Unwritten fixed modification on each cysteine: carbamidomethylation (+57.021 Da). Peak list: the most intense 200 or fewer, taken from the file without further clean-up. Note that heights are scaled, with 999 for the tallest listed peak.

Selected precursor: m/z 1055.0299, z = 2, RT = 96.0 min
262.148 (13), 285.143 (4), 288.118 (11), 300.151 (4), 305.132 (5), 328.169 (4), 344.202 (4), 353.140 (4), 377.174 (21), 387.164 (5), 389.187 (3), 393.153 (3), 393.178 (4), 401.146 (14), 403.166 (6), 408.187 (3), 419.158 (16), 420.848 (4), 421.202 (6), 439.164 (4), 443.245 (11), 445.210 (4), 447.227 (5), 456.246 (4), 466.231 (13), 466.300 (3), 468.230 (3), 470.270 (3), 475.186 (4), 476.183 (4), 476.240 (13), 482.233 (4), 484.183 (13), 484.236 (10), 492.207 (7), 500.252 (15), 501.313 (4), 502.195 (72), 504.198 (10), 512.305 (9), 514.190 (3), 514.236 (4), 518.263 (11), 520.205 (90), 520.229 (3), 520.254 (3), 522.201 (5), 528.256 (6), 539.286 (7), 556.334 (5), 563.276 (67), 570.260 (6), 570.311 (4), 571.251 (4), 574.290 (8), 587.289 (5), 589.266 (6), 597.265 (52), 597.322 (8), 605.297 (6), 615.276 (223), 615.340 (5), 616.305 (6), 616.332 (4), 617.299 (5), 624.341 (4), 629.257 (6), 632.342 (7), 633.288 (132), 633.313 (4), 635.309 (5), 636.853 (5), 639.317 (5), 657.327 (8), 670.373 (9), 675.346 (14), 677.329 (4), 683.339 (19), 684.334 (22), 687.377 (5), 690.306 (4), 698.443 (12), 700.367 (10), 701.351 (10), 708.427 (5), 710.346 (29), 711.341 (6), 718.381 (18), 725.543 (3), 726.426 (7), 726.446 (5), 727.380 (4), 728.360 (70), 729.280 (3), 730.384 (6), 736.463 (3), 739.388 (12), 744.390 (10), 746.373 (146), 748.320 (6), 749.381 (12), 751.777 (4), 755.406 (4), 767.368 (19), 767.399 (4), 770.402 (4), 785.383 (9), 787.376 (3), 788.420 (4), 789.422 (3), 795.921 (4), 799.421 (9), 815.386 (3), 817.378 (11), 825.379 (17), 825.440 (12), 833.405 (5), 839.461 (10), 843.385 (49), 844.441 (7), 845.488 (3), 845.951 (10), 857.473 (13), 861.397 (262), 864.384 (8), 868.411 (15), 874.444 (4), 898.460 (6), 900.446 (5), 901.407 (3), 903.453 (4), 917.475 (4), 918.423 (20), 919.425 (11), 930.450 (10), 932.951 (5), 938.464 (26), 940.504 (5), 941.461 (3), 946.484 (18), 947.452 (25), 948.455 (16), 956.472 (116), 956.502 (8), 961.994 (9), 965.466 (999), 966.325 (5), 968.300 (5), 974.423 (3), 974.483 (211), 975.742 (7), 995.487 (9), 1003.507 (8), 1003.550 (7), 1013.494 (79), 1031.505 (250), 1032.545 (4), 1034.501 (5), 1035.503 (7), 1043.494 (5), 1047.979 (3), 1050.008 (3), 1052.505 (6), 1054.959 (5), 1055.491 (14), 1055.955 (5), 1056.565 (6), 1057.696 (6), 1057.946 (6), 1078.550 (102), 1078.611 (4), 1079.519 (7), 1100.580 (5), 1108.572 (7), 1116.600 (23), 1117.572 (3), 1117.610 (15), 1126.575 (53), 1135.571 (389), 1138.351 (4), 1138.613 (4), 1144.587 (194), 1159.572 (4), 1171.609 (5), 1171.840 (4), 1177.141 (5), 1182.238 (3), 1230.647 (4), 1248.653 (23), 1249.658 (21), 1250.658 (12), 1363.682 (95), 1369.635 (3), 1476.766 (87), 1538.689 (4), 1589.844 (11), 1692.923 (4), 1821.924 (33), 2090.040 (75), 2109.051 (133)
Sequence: DATMTILDIGIPTGFSVDSR
Probability correct: 99%
Could also be: none found
Modified residues: none | Elemental formula: C91H149N23O32S | Calculated mass: 2108.0460 Da | Error: -0.3 ppm | Cleavages seen: 17 of 19 | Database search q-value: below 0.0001 | Residues whose order the peaks leave open: D1-A2, S19-R20
Peak labels: y9 = 965.47 | y11 = 1135.57 | b8 = 861.40 | b10 = 1031.51 | b6-H2O = 615.28 | b9 = 974.48 | b11 = 1144.59 | b7 = 746.37 | p = 2109.05 | b6 = 633.29 | b9-H2O = 956.47 | y10 = 1078.55 | y13 = 1363.68 | b5 = 520.21 | y14 = 1476.77 | b10-H2O = 1013.49 | b5-H2O = 502.20 | b7-H2O = 728.36 | y5 = 563.28 | b11-H2O = 1126.58 | b8-H2O = 843.39 | y17 = 1821.92 | y6 = 710.35 | y9-H2O = 947.45 | a11 = 1116.60 | y12 = 1248.65 | y3 = 377.17 | y12 13C = 1249.66 | y7 = 767.37 | a9 = 946.48 | a7 = 718.38 | b4 = 419.16 | y9-H2O 13C = 948.46 | y8 = 868.41 | a11 13C = 1117.61 | b4-H2O = 401.15 | y4 = 476.24 | y2 = 262.15 | y12 13C2 = 1250.66 | y15 = 1589.84 | b3 = 288.12 | internal-TILD = 443.25 | y16++ = 845.95 | y18++ = 961.99 | a10 = 1003.51 | a5 = 492.21 | a6 = 605.30 | a8 = 833.41 | internal-TMTI = 447.23 | internal-TGFS = 393.18 | y12-H2O = 1230.65

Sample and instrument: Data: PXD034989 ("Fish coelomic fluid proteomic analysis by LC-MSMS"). The enzyme used for digestion was trypsin. Note that the instrument was timsTOF Pro.